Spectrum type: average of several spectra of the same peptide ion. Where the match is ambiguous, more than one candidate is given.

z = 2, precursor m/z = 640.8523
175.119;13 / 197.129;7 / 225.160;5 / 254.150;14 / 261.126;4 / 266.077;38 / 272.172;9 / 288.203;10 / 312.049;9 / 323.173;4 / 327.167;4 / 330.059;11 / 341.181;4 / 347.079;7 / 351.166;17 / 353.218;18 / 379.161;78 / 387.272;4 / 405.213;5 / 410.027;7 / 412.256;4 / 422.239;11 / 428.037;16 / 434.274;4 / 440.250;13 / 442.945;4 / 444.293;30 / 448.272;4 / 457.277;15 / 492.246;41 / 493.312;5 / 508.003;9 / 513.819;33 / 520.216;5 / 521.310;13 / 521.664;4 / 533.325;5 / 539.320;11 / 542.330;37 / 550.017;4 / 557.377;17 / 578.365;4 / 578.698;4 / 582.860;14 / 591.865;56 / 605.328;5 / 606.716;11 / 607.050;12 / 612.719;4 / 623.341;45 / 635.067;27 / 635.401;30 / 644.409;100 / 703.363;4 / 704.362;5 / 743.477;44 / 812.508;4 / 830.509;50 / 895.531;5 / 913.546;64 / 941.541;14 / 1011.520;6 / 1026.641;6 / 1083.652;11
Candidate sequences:
* VGLT(ph)SVSLGVIR - 98%
Elemental formula: C53H98N15O19P
Monoisotopic mass: 1279.6901 Da
Share of listed intensity explained: 50%
Backbone bonds with an ion: 9 of 11
Protein match: Phosphate acetyltransferase (pta, P0A9M8)
Order not fixed by the main ion series: V1-L3
Annotation:
175.119;13 [y1] / 197.129;7 [?] / 225.160;5 [?] / 254.150;14 [?] / 261.126;4 [?] / 266.077;38 [?] / 272.172;9 [?] / 288.203;10 [y2] / 312.049;9 [?] / 323.173;4 [?] / 327.167;4 [?] / 330.059;11 [?] / 341.181;4 [?] / 347.079;7 [?] / 351.166;17 [?] / 353.218;18 [b4-H3PO4] / 379.161;78 [?] / 387.272;4 [y3] / 405.213;5 [?] / 410.027;7 [?] / 412.256;4 [?] / 422.239;11 [?] / 428.037;16 [?] / 434.274;4 [?] / 440.250;13 [b5-H3PO4] / 442.945;4 [?] / 444.293;30 [y4] / 448.272;4 [?] / 457.277;15 [y9-H3PO4++] / 492.246;41 [?] / 493.312;5 [?] / 508.003;9 [?] / 513.819;33 [y10-H3PO4++] / 520.216;5 [b5-H2O] / 521.310;13 [?] / 521.664;4 [?] / 533.325;5 [?] / 539.320;11 [b6-H3PO4] / 542.330;37 [y11-H3PO4++] / 550.017;4 [?] / 557.377;17 [y5] / 578.365;4 [?] / 578.698;4 [?] / 582.860;14 [?] / 591.865;56 [parent-H3PO4++] / 605.328;5 [?] / 606.716;11 [?] / 607.050;12 [?] / 612.719;4 [?] / 623.341;45 [?] / 635.067;27 [?] / 635.401;30 [?] / 644.409;100 [y6] / 703.363;4 [?] / 704.362;5 [?] / 743.477;44 [y7] / 812.508;4 [?] / 830.509;50 [y8] / 895.531;5 [b10-H3PO4] / 913.546;64 [y9-H3PO4] / 941.541;14 [?] / 1011.520;6 [y9] / 1026.641;6 [?] / 1083.652;11 [y11-H3PO4]

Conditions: Organism: Escherichia coli. These are HCD spectra.